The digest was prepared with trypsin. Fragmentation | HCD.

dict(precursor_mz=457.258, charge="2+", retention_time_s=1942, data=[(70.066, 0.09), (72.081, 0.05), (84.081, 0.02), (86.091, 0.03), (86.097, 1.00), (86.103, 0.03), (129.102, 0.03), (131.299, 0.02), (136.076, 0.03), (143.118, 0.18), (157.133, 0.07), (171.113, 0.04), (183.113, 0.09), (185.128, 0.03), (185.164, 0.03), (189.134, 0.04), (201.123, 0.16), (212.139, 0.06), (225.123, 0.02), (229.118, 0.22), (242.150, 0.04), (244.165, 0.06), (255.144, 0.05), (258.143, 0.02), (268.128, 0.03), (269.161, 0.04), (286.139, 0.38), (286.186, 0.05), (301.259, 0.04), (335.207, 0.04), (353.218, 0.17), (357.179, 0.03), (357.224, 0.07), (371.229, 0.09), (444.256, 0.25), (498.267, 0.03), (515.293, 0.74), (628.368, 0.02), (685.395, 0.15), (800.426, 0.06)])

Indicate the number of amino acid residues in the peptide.
The peptide is 9 residues long.

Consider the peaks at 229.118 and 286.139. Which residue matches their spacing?
The separation is 57.021, consistent with glycine (G) at residue mass 57.021.

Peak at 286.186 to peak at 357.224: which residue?
The observed gap, 71.038, agrees with the residue mass of alanine (A), 71.037.

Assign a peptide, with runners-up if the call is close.
LDGIASAPR[Methyl]
Conf.: 0.90

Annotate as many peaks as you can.
immonium P = 70.066; immonium L/I = 86.097; internal GI-CO = 143.118; internal IA-CO = 157.133; internal GI = 171.113; internal IA = 185.128; y1 = 189.134; a2 = 201.123; b2 = 229.118; internal GIA = 242.150; a3 = 258.143; b3-H2O = 268.128; y2-NH3 = 269.161; b3 = 286.139; y2 = 286.186; internal DGIA = 357.179; y3 = 357.224; y4 = 444.256; y5-NH3 = 498.267; y5 = 515.293; y7 = 685.395; y8 = 800.426

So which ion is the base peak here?
Assignment for m/z 86.097: immonium L/I, i.e. the immonium ion of leucine or isoleucine.

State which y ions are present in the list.
y1, y2, y3, y4, y5, y7 and y8.

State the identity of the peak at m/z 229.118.
You are looking at b2 at m/z 229.118, which corresponds to the first 2 residues (LD), charge 1+.

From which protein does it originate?
Chaperone protein DnaK (dnaK, G9FI63, Phaeocystis antarctica), residues 453 to 461; number of other genes with the same peptide: 1.